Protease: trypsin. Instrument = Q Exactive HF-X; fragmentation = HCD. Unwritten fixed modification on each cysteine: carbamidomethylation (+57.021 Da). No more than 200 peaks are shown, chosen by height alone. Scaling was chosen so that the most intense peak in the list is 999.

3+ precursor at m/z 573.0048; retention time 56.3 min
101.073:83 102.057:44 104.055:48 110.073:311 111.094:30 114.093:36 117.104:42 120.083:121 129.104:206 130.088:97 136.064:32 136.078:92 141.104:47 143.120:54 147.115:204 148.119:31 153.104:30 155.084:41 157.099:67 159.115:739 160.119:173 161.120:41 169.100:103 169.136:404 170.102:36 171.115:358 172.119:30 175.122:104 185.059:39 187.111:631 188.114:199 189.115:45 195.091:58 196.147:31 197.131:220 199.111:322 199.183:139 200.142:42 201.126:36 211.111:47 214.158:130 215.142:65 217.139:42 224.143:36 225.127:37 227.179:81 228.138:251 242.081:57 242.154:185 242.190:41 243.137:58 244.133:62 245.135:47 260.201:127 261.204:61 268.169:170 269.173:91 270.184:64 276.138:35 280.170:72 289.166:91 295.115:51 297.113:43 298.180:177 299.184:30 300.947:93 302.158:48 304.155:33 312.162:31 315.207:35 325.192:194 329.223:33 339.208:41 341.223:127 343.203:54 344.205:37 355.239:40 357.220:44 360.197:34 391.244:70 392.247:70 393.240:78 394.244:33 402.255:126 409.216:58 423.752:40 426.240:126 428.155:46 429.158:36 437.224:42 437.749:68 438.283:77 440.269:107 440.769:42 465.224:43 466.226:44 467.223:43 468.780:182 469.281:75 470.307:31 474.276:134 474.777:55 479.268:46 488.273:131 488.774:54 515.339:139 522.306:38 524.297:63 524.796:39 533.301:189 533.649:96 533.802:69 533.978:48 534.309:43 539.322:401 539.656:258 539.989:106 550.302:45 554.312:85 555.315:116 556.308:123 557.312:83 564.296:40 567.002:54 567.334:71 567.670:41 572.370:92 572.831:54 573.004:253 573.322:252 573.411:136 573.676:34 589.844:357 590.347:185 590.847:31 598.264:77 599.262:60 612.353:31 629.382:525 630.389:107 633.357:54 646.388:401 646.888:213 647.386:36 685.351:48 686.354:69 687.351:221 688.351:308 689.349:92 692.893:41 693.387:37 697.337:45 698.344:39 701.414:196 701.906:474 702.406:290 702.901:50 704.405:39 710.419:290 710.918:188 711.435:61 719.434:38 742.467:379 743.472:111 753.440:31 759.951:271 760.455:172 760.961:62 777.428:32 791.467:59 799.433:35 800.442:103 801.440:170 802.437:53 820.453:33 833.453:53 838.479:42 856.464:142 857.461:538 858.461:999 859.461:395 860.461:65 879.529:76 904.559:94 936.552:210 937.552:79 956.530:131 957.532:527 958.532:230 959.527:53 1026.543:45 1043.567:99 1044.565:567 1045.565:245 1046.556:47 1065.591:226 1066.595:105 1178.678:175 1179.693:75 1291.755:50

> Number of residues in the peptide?
The peptide has 15 residues.

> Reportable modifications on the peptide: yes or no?
None to report.

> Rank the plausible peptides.
TPVQIIEGHLNLLNR [almost certain]

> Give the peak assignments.
957.532 is b9-H2O; 629.382 is y5; 701.906 is y12-NH3^2; 169.136 is int PV-CO; 539.322 is b5; 646.388 is y11^2; 742.467 is y6; 171.115 is a2; 589.844 is y10^2; 199.111 is b2; 110.073 is Imm-H; 710.419 is y12^2; 702.406 is y12-NH3^2 isotope; 759.951 is y13^2; 573.004 is precursor^3; 228.138 is int VQ; 958.532 is b9-H2O isotope; 1065.591 is y9; 197.131 is int PV; 646.888 is y11^2 isotope; 936.552 is y8; 701.414 is y12-H2O^2; 325.192 is int PVQ; 533.301 is y9^2; 710.918 is y12^2 isotope; 590.347 is y10^2 isotope; 242.154 is int QI; 468.780 is y8^2; 298.180 is b3; 1178.678 is y10; 760.455 is y13^2 isotope; 199.183 is int II-CO; 515.339 is y4; 488.273 is b9^2; 214.158 is int QI-CO; 341.223 is int VQI; 402.255 is y3; 426.240 is b4; 743.472 is y6 isotope; 630.389 is y5 isotope; 440.269 is y7^2; 1066.595 is y9 isotope; 175.122 is y1; 289.166 is y2; 101.073 is Imm-Q; 227.179 is int II; 937.552 is y8 isotope; 879.529 is y7; 469.281 is y8^2 isotope; 280.170 is b3-H2O; 567.334 is precursor-NH3^3; 533.802 is y9^2 isotope; 215.142 is int IE-CO; 270.184 is a3; 524.297 is y9-H2O^2; 760.961 is y13^2 2nd isotope; 195.091 is int GH; 243.137 is int IE; 409.216 is b4-NH3; 488.774 is b9^2 isotope; 567.002 is precursor-H2O^3; 1291.755 is y11; 479.268 is b9-H2O^2; 102.057 is Imm-E; 200.142 is int VQ-CO; 440.769 is y7^2 isotope; 838.479 is b8; 567.670 is precursor-NH3^3 isotope; 355.239 is int QII; 524.796 is y9-H2O^2 isotope; 225.127 is int IE-H2O; 647.386 is y11^2 2nd isotope; 590.847 is y10^2 2nd isotope; 612.353 is y5-NH3; 299.184 is b3 isotope; 172.119 is a2 isotope

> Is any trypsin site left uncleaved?
No, none.